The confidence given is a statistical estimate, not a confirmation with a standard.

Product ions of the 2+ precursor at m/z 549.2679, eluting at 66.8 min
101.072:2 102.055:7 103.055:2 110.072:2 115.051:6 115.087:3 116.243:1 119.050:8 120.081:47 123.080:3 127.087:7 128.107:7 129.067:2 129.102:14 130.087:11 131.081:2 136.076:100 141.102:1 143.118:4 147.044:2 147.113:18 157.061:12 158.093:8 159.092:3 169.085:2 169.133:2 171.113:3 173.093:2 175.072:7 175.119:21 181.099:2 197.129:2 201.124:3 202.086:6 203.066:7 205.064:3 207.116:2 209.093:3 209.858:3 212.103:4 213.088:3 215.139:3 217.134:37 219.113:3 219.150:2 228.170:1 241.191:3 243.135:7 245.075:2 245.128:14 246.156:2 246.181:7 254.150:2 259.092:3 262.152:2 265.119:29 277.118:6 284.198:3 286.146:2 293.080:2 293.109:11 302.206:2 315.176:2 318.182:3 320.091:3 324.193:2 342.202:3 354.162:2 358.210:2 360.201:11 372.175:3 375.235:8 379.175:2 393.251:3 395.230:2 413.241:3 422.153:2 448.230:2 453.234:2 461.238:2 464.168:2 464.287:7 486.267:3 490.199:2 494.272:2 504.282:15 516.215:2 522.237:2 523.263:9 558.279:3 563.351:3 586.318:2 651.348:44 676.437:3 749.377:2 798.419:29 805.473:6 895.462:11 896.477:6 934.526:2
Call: SDPFFELSR - almost certain
Mods: none; Precursor error: +2.1 ppm; Bonds covered: 7 of 8; Residues whose order the peaks leave open: S1-D2
Peak labels: imm(E) 102.055; imm(F) 120.081; y1-17 158.093; a2 175.072; y1 175.119; b2 203.066; y2-17 245.128; y2 262.152; y3-17 358.210; y3 375.235; y4-18 486.267; y4 504.282; y5 651.348; y6 798.419; y7 895.462
Probably co-isolated: YEELVAFVK, 2+, precursor 549.30. Ions: y1 147.113; y2 246.181; y3 393.251; y4 464.287; y6 676.437; y8 934.526

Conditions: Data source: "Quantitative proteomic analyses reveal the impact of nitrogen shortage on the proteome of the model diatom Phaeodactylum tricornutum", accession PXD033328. The material is from Phaeodactylum tricornutum. The sample: strain: Pt1 CCMP2561; material: cells; time: 7 days. Cleaved with trypsin. MS/MS on Q Exactive HF, fragmentation by HCD.